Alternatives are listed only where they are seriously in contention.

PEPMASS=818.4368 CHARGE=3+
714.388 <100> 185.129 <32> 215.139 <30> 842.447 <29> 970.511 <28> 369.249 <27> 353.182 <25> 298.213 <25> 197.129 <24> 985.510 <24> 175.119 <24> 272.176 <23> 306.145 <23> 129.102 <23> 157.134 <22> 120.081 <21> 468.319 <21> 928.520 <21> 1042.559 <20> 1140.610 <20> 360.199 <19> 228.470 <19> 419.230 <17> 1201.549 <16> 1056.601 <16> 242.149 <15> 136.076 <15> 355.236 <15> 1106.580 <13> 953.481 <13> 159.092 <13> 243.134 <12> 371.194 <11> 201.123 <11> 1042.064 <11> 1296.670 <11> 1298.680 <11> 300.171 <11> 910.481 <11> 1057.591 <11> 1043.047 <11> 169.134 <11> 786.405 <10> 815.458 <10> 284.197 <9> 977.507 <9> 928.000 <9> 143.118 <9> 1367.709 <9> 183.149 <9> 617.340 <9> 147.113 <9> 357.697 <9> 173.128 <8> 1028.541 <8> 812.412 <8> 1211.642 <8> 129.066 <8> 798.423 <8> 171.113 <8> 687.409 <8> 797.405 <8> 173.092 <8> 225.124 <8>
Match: ELQIDSLLQQEKELSSSLHQK [90%]
Mods: none
Molecular formula: C105H177N29O38
Calculated monoisotopic mass: 2452.2809 Da
Share of listed intensity explained: 19%
Cleavages seen: 7 of 20
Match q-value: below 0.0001
From protein: Hyaluronan mediated motility receptor (HMMR, O75330)
Residues: 339-359
Stretches of unproven order: E1-L2, S6-K12, E13-L14, S15-Q20
Fragment matches: y1-H2O (129.102) | y1 (147.113) | a2 (215.139) | b2-H2O (225.124) | b2 (243.134) | b3-H2O (353.182) | b3 (371.194) | y7 (786.405) | y16++ (928.000) | y17++ (985.510) | y9 (1028.541) | y18++ (1042.064) | y18++ isotope (1042.559)
Probably co-isolated: AIIAVLSTEEQSAGLQQPSGIGQR, charge 3, m/z 818.44; its peaks: y1 (175.119) | b2 (185.129) | b3 (298.213) | y3 (360.199) | b4 (369.249) | b5 (468.319) | y6 (617.340) | y7 (714.388) | y8 (842.447) | y9 (970.511) | y11 (1140.610) | y13 (1298.680)

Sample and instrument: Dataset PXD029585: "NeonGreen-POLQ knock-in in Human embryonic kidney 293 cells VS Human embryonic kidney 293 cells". Sample organism: Homo sapiens. Sample details: strain: HEK-293T; material: nuclear extract; extract: mNeonGreen-Trap immunoprecipitation. The proteins were cleaved with trypsin. For these measurements the instrument was Orbitrap Exploris 480 and fragmentation was done by HCD.